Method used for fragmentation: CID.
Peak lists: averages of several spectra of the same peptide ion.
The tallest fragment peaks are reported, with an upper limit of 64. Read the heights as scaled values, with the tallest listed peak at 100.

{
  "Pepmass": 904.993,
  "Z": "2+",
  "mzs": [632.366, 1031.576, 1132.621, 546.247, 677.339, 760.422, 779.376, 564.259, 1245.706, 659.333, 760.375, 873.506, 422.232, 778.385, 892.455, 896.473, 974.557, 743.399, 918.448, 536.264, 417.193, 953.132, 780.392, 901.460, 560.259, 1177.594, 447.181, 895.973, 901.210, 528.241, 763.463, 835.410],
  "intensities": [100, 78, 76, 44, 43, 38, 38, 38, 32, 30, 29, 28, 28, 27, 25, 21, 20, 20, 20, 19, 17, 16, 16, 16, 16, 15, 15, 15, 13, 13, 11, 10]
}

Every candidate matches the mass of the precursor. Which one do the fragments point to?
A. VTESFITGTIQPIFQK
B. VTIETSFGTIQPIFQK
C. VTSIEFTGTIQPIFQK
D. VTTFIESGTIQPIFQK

The answer is A. For the b and y ions, the match counts are 14 for A, 9 for B, 11 for C and 9 for D.

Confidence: high, 99%
Annotation: y3 422.232; y5 632.366; y6 760.422; y7 873.506; y8 974.557; y9 1031.576; y10 1132.621; y11 1245.706; b4 417.193; b5 564.259; b6 677.339; b7 778.385; b8 835.410; b11 1177.594; y6-17 743.399; b5-18 546.247; b6-18 659.333; b7-18 760.375; b9-18 918.448; a5 536.264; p-18^2+ 895.973; p-17^2+ 896.473